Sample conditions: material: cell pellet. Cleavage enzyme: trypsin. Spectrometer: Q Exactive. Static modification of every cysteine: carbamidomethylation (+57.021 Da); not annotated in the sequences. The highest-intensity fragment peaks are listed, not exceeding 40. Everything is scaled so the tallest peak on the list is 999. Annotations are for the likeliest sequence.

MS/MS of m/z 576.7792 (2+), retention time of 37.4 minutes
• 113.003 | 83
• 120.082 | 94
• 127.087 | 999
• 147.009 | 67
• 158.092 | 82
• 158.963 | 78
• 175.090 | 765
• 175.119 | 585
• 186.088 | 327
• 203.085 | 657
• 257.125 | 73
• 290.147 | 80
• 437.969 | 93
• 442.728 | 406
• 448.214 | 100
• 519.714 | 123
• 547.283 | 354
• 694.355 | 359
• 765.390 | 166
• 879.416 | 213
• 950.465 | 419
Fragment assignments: {"175.09": "a2", "203.09": "b2", "175.12": "y1", "950.47": "y9", "694.36": "y6", "547.28": "y5", "186.09": "internal AN", "765.39": "y7", "448.21": "y4", "120.08": "immonium F", "158.09": "y1-NH3", "290.15": "y2", "257.13": "internal ANA"}
ID: AMANAFVASDR
Match confidence: very high, 99%
Mods: none
Molecular formula: C48H77N15O16S
Explained intensity: 66%
Backbone bonds with an ion: 7 of 10
Neutral mass: 1151.544 Da
Order not shown by the fragments: A1-M2, A3-N4, A8-S9